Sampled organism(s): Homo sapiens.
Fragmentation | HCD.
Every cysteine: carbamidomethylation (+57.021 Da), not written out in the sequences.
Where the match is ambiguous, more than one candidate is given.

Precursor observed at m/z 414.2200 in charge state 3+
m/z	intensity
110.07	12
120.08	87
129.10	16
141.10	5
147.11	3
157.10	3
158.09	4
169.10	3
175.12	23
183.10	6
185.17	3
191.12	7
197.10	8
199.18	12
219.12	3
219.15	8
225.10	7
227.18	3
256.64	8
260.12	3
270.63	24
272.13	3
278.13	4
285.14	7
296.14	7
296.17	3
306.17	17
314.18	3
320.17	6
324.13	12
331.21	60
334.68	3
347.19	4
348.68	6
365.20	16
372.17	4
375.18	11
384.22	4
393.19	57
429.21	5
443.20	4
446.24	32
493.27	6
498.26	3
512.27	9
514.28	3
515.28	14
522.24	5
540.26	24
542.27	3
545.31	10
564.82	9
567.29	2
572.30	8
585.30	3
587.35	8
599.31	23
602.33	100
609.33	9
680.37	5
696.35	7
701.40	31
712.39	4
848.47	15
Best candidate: PASHFVGVDGVR (almost certain)
PTMs: none
Chemical formula: C55H85N17O16
Monoisotopic mass: 1239.6360 Da
Matched intensity: 78%
Bonds covered: 10 of 11
Measured neutral mass: 1239.638 Da
Explained peaks:
m/z 175.12: y1
m/z 331.21: y3
m/z 446.24: y4
m/z 545.31: y5
m/z 602.33: y6
m/z 701.40: y7
m/z 848.47: y8
m/z 493.27: y9^2+
m/z 572.30: y11^2+
m/z 169.10: b2
m/z 393.19: b4
m/z 197.10: b4^2+
m/z 540.26: b5
m/z 270.63: b5^2+
m/z 320.17: b6^2+
m/z 696.35: b7
m/z 348.68: b7^2+
m/z 158.09: y1-NH3
m/z 314.18: y3-NH3
m/z 429.21: y4-NH3
m/z 585.30: y6-NH3
m/z 375.18: b4-H2O
m/z 522.24: b5-H2O
m/z 141.10: a2
m/z 365.20: a4
m/z 512.27: a5
m/z 129.10: internal VG-CO
m/z 157.10: internal VG
m/z 225.10: internal SH
m/z 272.13: internal GVD
m/z 278.13: internal ASH-H2O
m/z 285.14: internal HF
m/z 296.14: internal ASH
m/z 372.17: internal SHF
m/z 443.20: internal ASHF
m/z 110.07: immonium H
m/z 120.08: immonium F